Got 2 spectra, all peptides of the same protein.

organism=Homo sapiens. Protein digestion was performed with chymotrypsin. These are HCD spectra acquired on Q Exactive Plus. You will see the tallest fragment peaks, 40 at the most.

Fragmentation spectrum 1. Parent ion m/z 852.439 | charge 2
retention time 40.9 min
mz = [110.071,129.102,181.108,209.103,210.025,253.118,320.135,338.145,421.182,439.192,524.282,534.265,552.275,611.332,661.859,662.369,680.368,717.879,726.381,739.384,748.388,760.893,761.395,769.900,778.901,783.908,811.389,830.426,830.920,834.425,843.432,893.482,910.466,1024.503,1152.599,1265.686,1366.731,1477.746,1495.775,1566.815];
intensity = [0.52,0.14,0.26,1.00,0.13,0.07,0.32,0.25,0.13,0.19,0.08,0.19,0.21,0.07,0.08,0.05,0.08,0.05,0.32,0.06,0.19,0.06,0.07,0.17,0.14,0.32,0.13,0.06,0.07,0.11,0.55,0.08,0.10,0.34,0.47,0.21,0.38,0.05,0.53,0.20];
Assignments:
- 253.118: y2
- 811.389: y7
- 910.466: y8
- 1024.503: y9
- 1152.599: y10
- 1265.686: y11
- 1366.731: y12
- 1495.775: y13
- 748.388: y13²⁺
- 1566.815: y14
- 783.908: y14²⁺
- 209.103: b2
- 338.145: b3
- 439.192: b4
- 552.275: b5
- 680.368: b6
- 893.482: b8
- 611.332: b11²⁺
- 661.859: b12²⁺
- 726.381: b13²⁺
- 769.900: b14²⁺
- 1477.746: y13-H2O
- 739.384: y13-H2O²⁺
- 320.135: b3-H2O
- 421.182: b4-H2O
- 534.265: b5-H2O
- 662.369: b6-H2O
- 717.879: b13-NH3²⁺
- 760.893: b14-H2O²⁺
- 761.395: b14-NH3²⁺
- 181.108: a2
- 524.282: a5
- 843.432: p-H2O²⁺
- 110.071: imm. H
Rank 1: HAETIKNVRTATESF (confident, 99%)

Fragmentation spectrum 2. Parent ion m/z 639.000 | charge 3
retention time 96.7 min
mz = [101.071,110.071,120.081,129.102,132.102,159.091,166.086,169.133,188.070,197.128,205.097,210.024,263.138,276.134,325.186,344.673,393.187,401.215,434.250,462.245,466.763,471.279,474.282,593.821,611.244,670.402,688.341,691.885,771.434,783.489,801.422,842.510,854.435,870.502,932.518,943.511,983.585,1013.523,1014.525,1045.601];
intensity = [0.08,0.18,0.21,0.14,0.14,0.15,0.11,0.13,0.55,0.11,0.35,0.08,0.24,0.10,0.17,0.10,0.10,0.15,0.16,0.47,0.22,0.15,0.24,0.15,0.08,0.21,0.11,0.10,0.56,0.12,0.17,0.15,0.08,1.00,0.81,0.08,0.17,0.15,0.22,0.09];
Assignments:
- 205.097: y1
- 276.134: y2
- 474.282: b4
- 670.402: b6
- 783.489: b7
- 943.511: b8
- 593.821: b10²⁺
- 691.885: b12²⁺
- 101.071: imm. Q
- 120.081: imm. F
- 159.091: imm. W
Rank 1: RGIFPVLC[Carbamidomethyl]KDPVQEAW (confident, 99%)

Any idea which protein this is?
Pyruvate kinase PKM (PKM, P14618).

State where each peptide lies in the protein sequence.
HAETIKNVRTATESF (84-98), RGIFPVLCKDPVQEAW (467-482).

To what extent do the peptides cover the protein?
6% of the sequence (31 out of 531 residues).